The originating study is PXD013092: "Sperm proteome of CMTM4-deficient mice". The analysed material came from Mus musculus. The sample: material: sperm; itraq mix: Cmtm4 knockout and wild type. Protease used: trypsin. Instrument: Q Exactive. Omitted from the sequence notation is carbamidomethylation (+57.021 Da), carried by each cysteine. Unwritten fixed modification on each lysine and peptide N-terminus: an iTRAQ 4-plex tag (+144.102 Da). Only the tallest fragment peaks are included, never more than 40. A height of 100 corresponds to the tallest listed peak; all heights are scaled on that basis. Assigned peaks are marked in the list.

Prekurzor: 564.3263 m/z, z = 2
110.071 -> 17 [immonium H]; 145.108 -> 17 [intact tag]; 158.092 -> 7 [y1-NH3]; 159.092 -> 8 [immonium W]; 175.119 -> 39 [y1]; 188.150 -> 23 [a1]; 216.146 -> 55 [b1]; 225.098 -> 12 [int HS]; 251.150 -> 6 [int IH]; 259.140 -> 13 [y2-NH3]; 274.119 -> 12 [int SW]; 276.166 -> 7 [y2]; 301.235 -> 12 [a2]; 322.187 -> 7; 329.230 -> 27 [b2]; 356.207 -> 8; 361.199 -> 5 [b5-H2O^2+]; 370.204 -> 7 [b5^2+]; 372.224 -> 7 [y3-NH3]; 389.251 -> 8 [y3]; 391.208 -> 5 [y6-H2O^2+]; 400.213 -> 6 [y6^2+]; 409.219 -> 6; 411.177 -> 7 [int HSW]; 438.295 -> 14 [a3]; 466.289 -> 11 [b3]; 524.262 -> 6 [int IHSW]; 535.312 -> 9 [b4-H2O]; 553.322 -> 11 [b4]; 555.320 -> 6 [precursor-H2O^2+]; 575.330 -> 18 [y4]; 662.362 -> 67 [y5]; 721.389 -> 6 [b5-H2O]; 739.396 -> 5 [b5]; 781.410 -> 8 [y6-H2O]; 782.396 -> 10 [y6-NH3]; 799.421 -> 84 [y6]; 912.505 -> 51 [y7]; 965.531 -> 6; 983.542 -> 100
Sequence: AIHSWLTR (confidence 99%)
Chemical formula: C49[13C]3H82N15[15N]O12
Precursor mass error: +1.0 ppm
Bonds covered: 7 of 7
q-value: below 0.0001
Protein: Proteasome subunit beta type-4 (Psmb4, P99026)
Species: Mus musculus
Observed mass: 1126.638 Da
Order taken from the database: none